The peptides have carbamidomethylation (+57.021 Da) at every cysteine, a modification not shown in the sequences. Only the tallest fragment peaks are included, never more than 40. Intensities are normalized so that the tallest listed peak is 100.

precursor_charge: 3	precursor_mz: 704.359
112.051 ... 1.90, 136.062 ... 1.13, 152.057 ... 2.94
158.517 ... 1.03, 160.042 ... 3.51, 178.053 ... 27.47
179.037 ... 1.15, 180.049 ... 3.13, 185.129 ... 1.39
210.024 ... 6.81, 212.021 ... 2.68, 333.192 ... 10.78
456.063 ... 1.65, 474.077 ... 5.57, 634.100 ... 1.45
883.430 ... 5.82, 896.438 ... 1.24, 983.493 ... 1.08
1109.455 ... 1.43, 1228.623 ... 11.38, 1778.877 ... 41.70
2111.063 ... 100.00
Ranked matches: {"GNLAAGGRGEPRPLTESDWK": 0.60}
Precursor neutral mass: 2110.055 Da
Peak annotations: 333.19 y2 | 883.43 b10 | 1228.62 y10 | 1778.88 b18 | 2111.06 precursor

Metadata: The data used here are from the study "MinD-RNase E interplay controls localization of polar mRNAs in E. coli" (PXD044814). Species: Escherichia coli. The sample: strain: chi1488 (minicell-producing); material: minicells (cell poles); extract: anti-GFP pull-down of MS2-GFP-bound RNA, on-bead tryptic digest. The sample was digested using trypsin. Which instrument? Q Exactive Plus. These are deconvoluted peaks, so an ion of higher charge, the precursor included, can appear at its 1+ m/z.